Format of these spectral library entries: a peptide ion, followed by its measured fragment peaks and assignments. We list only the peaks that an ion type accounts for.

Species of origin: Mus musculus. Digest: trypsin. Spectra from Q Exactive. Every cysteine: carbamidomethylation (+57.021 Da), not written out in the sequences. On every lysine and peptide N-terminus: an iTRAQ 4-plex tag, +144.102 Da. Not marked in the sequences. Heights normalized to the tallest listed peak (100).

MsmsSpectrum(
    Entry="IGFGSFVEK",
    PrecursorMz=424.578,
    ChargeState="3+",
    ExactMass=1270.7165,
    mz=[102.055,120.081,145.108,230.199,258.193,287.220,291.215,315.214,402.247,420.258,434.288,462.284,519.306,578.342,588.326,606.337,735.394],
    intensity=[3,100,24,6,12,18,76,41,40,60,16,16,17,14,38,21,5],
    assignment=["imm. E","imm. F","whole tag","a1","b1","a2","y1","b2","y2-H2O","y2","a3","b3","b4","a5","b5-H2O","b5","b6-H2O"]
)
Estimated confidence: near certain

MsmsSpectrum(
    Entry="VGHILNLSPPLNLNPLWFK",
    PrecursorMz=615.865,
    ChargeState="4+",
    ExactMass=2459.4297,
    mz=[110.071,120.081,145.108,159.091,183.149,200.139,201.123,211.143,228.134,276.174,291.214,308.196,325.187,389.738,410.264,422.240,438.257,438.287,446.281,480.790,489.796,535.323,538.325,551.342,624.362,649.368,664.428,737.445,778.472,834.496,891.554,960.579,978.585],
    intensity=[17,22,70,27,29,10,9,19,22,10,97,23,21,34,13,54,36,84,16,95,31,22,15,47,100,28,17,13,28,62,26,41,37],
    assignment=["imm. H","imm. F","whole tag","imm. W","PL-CO internal","LN-CO internal","LS internal","PL internal","LN internal","b4 2+","y1","PPL internal","PLN internal","b6 2+","a3","PPLN internal","b3","y2","b7 2+","b8-H2O 2+","b8 2+","PPLNL internal","b9 2+","b4","y3","PPLNLN internal","b5","y4","b6","y5","b7","b8-H2O","b8"]
)
Estimated confidence: near certain

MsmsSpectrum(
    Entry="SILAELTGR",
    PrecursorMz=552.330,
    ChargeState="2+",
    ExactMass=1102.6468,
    mz=[102.055,112.087,145.108,158.092,175.119,204.146,215.114,232.141,314.171,316.163,317.230,327.215,333.186,345.225,430.314,446.272,458.309,529.346,543.327,575.315,646.352,658.389,759.436,872.520],
    intensity=[13,8,58,24,72,22,11,76,19,15,22,9,11,50,15,39,40,26,11,28,90,30,100,70],
    assignment=["imm. E","imm. R-NH3","whole tag","y1-NH3","y1","a1","y2-NH3","b1","LAE internal","y3-NH3","a2","b2-H2O","y3","b2","a3","y4","b3","b4","precursor-H2O 2+","y5","y6","b5","y7","b7"]
)
Estimated confidence: near certain

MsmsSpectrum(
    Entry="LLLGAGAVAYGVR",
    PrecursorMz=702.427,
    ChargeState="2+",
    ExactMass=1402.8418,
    mz=[136.076,145.108,158.093,175.119,228.134,230.198,257.124,257.161,258.193,292.129,299.171,314.182,331.208,334.176,343.281,371.277,456.367,477.245,484.361,494.275,541.384,548.282,565.309,612.420,664.379,669.443,735.416,740.479,792.436,839.545,863.473,903.474,920.495,1033.579,1146.662],
    intensity=[10,42,6,26,3,19,6,4,46,3,6,7,5,6,6,31,8,10,14,5,11,5,8,5,8,8,5,9,26,3,19,3,100,64,59],
    assignment=["imm. Y","whole tag","y1-NH3","y1","GAV internal","a1","GAGA internal","y2-NH3","b1","AYG internal","LGAG internal","y3-NH3","y3","VAY internal","a2","b2","a3","y4-NH3","b3","y4","b4","y5-NH3","y5","b5","y6","b6","y7","b7","y8","b8","y9","y10-NH3","y10","y11","y12"]
)
Estimated confidence: near certain

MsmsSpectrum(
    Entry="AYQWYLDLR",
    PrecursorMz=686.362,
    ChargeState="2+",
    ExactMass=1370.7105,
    mz=[136.076,145.108,158.092,159.092,175.119,188.150,201.123,216.146,229.118,271.176,288.203,292.129,351.215,379.210,386.202,392.181,403.229,478.209,479.273,507.269,665.354,679.378,693.348,856.416,865.458,976.491,993.517,1084.523,1156.579],
    intensity=[18,16,7,7,33,9,4,15,3,9,100,5,3,9,3,4,3,4,8,26,6,8,10,8,11,4,6,4,13],
    assignment=["imm. Y","whole tag","y1-NH3","imm. W","y1","a1","LD-CO internal","b1","LD internal","y2-NH3","y2","YQ internal","a2","b2","y3-NH3","YLD internal","y3","YQW internal","a3","b3","a4","y5","b4","b5","y6","y7-NH3","y7","b7","y8"]
)
Estimated confidence: near certain